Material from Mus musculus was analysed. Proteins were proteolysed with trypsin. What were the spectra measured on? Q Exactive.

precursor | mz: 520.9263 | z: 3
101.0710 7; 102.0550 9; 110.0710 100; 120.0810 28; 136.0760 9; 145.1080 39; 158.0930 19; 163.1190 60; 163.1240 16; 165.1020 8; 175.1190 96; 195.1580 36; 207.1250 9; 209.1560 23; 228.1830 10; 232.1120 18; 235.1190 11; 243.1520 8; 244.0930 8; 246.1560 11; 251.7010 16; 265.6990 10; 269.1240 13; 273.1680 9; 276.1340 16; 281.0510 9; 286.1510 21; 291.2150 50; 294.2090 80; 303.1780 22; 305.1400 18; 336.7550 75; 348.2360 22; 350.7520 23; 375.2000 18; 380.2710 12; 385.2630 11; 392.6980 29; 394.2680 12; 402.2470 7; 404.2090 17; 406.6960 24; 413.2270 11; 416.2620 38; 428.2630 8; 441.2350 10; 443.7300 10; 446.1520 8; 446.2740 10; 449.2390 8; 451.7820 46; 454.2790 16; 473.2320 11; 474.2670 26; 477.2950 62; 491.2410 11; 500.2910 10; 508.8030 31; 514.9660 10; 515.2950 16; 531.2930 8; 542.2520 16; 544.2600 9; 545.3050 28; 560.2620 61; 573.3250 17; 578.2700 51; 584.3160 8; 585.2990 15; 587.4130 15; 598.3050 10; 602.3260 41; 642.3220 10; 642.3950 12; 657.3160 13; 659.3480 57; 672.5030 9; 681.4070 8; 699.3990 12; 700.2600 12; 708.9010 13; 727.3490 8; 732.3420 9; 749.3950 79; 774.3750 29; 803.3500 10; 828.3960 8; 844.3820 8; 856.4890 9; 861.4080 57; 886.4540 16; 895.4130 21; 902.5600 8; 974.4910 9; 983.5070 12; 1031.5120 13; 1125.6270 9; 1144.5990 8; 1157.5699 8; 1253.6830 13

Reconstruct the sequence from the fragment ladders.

Since the precursor at m/z 520.9263 has charge 3+, its neutral mass is 1559.757 Da.

For the y series, read from the C-terminus and start from water plus a proton (19.018):
y1 175.1190: +156.1012 = R
y3 375.2000: +200.0810 = a gap (could be A + E, in either order)
y4 474.2670: +99.0670 = V
y5 602.3260: +128.0590 = Q
y6 749.3950: +147.0690 = F
y7 886.4540: +137.0590 = H
y8 983.5070: +97.0530 = P
y10 1157.5699: +174.0629 = possibly S + S
MH+ - last y ion: 403.19 = a gap (could be C(+57.02) + V, or M + Q, after taking off the terminal +144.10, in either order)

b series from the N-terminal end, starting value H+ (1.007):
b1 305.1400: +304.1327 = C(+57.02) with the terminal +144.10
b2 404.2090: +99.0690 = V
b3 491.2410: +87.0320 = S
b4 578.2700: +87.0290 = S

Result: (+144.10)-C(+57.02)VSSPHFQV<gap 200.0810>R, incomplete where a mass is shown.

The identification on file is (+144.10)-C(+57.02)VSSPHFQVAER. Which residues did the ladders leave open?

AE accounts for the 200.0810 gap (calc. 200.080).
Its calculated mass is 1559.764 Da, and the precursor gives 1559.757.

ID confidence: very high
Ion assignments:
101.0710	imm(Q)
102.0550	imm(E)
110.0710	imm(H)
120.0810	imm(F)
145.1080	tag ion
158.0930	y1-NH3
175.1190	y1
286.1510	y2-H2O
305.1400	b1
375.2000	y3
404.2090	b2
406.6960	b6^2
443.7300	y7^2
473.2320	b3-H2O
474.2670	y4
491.2410	b3
544.2600	b8^2
560.2620	b4-H2O
578.2700	b4
584.3160	y5-H2O
585.2990	y5-NH3
602.3260	y5
657.3160	b5-H2O
749.3950	y6
886.4540	y7
983.5070	y8
1157.5699	y10